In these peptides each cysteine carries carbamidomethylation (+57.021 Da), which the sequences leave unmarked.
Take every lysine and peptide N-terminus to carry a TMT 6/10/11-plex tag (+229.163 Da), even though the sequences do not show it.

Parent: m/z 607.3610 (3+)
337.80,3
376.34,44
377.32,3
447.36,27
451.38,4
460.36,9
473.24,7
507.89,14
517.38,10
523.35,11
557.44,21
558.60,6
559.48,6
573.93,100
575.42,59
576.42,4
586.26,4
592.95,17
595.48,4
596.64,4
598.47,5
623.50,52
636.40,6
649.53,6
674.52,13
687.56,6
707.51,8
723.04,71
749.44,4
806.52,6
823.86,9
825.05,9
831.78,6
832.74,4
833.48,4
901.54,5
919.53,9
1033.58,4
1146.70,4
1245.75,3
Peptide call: N(+0.98)YIQGINLVQAK
Assignment confidence: moderate, 75%
Not ruled out: NYIQ(+0.98)GINLVQAK [very low, 20%]
Same sequence; the site is what is uncertain.
From protein: Large ribosomal subunit protein bL12m (MRPL12, P52815)
Location: 151-162
Taxon: Homo sapiens
Observed mass: 1819.061 Da
Interpreted peaks, taking the likeliest candidate: [(337.80, "y4++"), (376.34, "y1"), (377.32, "y1 13C"), (447.36, "y2"), (460.36, "b6++"), (507.89, "y7++"), (517.38, "b7++"), (557.44, "y3-H2O"), (558.60, "y3-H2O 13C"), (573.93, "b8++"), (575.42, "y3"), (576.42, "y3 13C"), (623.50, "b9++"), (674.52, "y4"), (687.56, "b10++"), (723.04, "b11++"), (749.44, "b4"), (806.52, "b5"), (919.53, "b6"), (1033.58, "b7"), (1146.70, "b8"), (1245.75, "b9")]

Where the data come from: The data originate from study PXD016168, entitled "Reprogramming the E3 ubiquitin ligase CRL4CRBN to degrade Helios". Sample from Homo sapiens. Recorded for this sample: run type: fraction series; strain: Jurkat; material: cells; health: T-cell acute lymphoblastic leukemia cell line; time: 4 hours; tmt channels: vehicle (DMSO) x3, ALV1 1 µM, ALV2 1 µM; fraction: 23. For digestion, trypsin was used. Fragmentation by CID; spectra measured on Orbitrap Fusion Lumos. Fragment m/z values are accurate only to about 0.5.